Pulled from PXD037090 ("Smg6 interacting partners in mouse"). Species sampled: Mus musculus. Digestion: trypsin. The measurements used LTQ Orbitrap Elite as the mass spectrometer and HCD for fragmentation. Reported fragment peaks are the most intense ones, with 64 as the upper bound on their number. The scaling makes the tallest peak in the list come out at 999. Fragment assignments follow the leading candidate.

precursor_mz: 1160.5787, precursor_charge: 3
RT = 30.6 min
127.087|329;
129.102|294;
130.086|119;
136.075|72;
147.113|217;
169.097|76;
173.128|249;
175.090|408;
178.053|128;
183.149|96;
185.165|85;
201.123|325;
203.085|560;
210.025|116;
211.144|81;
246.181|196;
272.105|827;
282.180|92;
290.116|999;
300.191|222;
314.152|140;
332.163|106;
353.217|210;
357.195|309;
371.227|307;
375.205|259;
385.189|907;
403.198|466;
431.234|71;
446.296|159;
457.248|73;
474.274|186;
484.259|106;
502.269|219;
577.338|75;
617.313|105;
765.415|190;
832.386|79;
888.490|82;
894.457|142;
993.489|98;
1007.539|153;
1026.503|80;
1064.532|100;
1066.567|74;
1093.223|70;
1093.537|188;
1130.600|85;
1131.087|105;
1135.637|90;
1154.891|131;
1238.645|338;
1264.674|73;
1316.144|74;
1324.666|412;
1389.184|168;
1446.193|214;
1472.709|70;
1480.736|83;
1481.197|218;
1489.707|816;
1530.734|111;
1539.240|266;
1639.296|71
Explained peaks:
147.113	y1 +K
246.181	y2 +V
446.296	y4 +SL
577.338	y5 +M
765.415	y7 +ST
894.457	y8 +E
1007.539	y9 +L
1135.637	y10 +K
1264.674	y11 +E
888.490	y15++
1066.567	y18++ +NEI
1130.600	y19++ +Q
1238.645	y21++ +SE
1324.666	y23++ +GD
1389.184	y24++ +E
1446.193	y25++ +N
1489.707	y26++ +S
1539.240	y27++ +V
1639.296	y29++ +SL
203.085	b2 +AM
290.116	b3 +S
403.198	b4 +L
502.269	b5 +V
832.386	b8 +SNE
129.102	y1-H2O
130.086	y1-NH3
1316.144	y23-NH3++
1480.736	y26-H2O++
1481.197	y26-NH3++
1530.734	y27-NH3++
272.105	b3-H2O
385.189	b4-H2O
484.259	b5-H2O
175.090	a2
375.205	a4
474.274	a5
1154.891	prec-NH3+++
173.128	internal SL-CO
201.123	internal SL
282.180	internal SLV-H2O
300.191	internal SLV
314.152	internal MSL-H2O
332.163	internal MSL
353.217	internal EKL-H2O
371.227	internal EKL
431.234	internal MSLV
Top hit: AMSLVSNEGDSEQNEIRNLQEKLESTMSLVK (near certain)
PTMs: none; Bonds covered: 20 of 30; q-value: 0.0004; Organism: Mus musculus; Stretches of unproven order: A1-M2, G9-D10, S11-E12, N14-I16, R17-Q20, S25-T26, S28-L29